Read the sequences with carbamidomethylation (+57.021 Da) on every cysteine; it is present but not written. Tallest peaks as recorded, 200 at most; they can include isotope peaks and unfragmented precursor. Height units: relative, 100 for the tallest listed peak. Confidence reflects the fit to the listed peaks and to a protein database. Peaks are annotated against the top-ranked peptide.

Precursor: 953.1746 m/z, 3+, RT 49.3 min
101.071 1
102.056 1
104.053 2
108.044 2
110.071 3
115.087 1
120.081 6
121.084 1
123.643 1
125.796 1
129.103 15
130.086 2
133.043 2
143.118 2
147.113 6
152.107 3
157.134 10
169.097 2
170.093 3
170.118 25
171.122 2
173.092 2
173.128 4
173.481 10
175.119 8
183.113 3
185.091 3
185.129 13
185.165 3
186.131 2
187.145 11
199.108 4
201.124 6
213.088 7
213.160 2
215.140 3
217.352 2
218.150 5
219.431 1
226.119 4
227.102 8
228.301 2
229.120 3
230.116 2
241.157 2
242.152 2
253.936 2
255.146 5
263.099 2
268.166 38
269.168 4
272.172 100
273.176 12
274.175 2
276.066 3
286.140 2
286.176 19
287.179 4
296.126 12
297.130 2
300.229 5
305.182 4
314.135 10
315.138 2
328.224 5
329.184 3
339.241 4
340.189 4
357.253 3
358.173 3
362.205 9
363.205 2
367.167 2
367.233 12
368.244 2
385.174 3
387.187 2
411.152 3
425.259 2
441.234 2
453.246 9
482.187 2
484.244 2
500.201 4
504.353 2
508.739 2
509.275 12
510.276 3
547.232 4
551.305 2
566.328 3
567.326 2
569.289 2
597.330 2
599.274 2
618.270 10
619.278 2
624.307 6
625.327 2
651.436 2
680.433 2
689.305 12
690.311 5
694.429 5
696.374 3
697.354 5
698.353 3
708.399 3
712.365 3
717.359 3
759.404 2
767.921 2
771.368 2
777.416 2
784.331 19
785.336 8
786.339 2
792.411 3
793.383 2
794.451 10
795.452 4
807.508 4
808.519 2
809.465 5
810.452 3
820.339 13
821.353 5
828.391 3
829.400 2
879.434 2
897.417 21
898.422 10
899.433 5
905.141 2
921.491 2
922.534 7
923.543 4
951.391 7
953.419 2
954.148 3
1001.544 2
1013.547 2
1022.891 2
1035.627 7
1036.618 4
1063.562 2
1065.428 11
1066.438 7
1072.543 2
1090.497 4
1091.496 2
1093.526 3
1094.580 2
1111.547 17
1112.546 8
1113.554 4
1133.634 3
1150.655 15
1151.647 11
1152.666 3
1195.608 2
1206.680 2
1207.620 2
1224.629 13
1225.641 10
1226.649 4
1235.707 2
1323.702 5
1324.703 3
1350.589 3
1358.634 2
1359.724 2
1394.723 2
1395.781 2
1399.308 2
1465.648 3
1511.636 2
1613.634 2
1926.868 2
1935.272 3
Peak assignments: y1 (147.113); y2 (218.150); y3 (305.182); y4 (362.205); y5 (509.275); y6 (624.307); y7 (784.331); y8 (897.417); y9 (1111.547); y10 (1224.629); y11 (1323.702); y12 (1394.723); b2 (229.120); b6 (696.374); b7 (809.465); b8 (922.534); b9 (1035.627); b10 (1150.655); b14++ (767.921); y1-H2O (129.103); y1-NH3 (130.086); y4-NH3++ (173.092); y9-H2O (1093.526); y10-NH3 (1207.620); b3-NH3 (340.189); b10-NH3 (1133.634); b14-NH3++ (759.404); a2 (201.124); int. PDT-H2O (296.126); int. PDT (314.135); int. IKP (339.241); int. PDTA (385.174); int. DTAV (387.187); int. PQNL (453.246); int. PDTAV (484.244); int. PQNLL (566.328); int. PDTAVL (597.330); immonium Q (101.071); immonium F (120.081); immonium C(cam) (133.043); immonium F M+1 (121.084); int. PDT-H2O M+1 (297.130); int. PDT M+1 (315.138); y4 M+1 (363.205); y5 M+1 (510.276); int. PQNLL M+1 (567.326); y7 M+1 (785.336); y7 M+2 (786.339); y8 M+1 (898.422); y8 M+2 (899.433); b8 M+1 (923.543); y9 M+1 (1112.546); y9 M+2 (1113.554); y10 M+1 (1225.641); y10 M+2 (1226.649); y11 M+1 (1324.703)
Leading candidate: DIKPQNLLLDPDTAVLK(hib)LCDFGSAK
Match confidence: 0.90
Other possibilities: none
Mods: hydroxyisobutyrylation on K17
Formula: C127H209N31O41S
Calculated mass: 2856.4943 Da
Explained intensity: 34%
Backbone bonds with an ion: 18 of 24
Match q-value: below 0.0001
Protein: Glycogen synthase kinase-3 beta (Gsk3b, Q9WV60)
Taxon: Mus musculus

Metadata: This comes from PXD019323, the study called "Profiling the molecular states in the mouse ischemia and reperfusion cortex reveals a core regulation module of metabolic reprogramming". The biological material was derived from Mus musculus. The study examines how lactate accumulating during the ischemia stage of ischemic stroke affects brain injury through protein lysine lactylation. Label-free proteome and lactylproteome profiling compared mouse ischemic cortex from sham mice, mice after 6 h ischemia, and mice after 1.5 h ischemia plus 24 h reperfusion, with three replicates per group. Proteolysis: trypsin. The instrument was Q Exactive Plus, and the fragmentation method was HCD.